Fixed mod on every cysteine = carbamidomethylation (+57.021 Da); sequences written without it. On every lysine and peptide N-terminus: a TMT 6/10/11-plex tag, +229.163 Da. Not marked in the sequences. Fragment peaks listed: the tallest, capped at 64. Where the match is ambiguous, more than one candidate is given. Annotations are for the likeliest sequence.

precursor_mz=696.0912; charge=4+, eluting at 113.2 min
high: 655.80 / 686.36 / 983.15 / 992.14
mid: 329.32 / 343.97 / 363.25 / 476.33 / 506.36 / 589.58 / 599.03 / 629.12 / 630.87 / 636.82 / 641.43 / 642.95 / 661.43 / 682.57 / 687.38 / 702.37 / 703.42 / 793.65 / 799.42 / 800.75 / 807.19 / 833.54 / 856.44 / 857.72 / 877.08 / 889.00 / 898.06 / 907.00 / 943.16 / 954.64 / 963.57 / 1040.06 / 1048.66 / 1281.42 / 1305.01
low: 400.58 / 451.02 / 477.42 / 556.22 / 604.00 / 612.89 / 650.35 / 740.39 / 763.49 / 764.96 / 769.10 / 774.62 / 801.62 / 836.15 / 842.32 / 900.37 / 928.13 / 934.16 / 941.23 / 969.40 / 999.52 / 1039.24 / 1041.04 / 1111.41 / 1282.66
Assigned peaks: 363.25: y3 +STR, 686.36: y6 +PLL, 343.97: y6^2, 856.44: y8 +GL, 642.95: y12^2, 764.96: y14^2 +DE, 877.08: y16^2 +S(+79.97)G, 329.32: b1 +V, 702.37: b4 +FPE, 900.37: b6 +PT, 842.32: b13^2, 907.00: b14^2 +E, 963.57: b15^2 +L, 1048.66: b17^2 +GL, 857.72: b14-H3PO4^2, 898.06: b14-H2O^2, 954.64: b15-H2O^2, 999.52: b17-H3PO4^2, 476.33: y4 or b2, 943.16: b16-H3PO4^2 or y18-H3PO4^2, 983.15: b16-H2O^2 or y18-H2O^2, 992.14: y18^2 or b16^2, 687.38: y6 M+1, 703.42: b4 M+1
Match: VFPEPTES(+79.97)GDEGEELGLPLLSTR
Assignment confidence: 75%
Alternatives: VFPEPT(+79.97)ESGDEGEELGLPLLSTR (confidence 20%)
Taxon: Homo sapiens | Precursor neutral mass: 2780.336 Da

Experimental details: Sample organism: Homo sapiens. Conditions of this sample: strain: HEK293T; material: cells; extract: phosphopeptide enrichment (Fe-NTA); fraction: 5. The proteins were cleaved with trypsin. Fragmentation by CID; spectra measured on Orbitrap Fusion Lumos. Fragment m/z values are accurate only to about 0.5.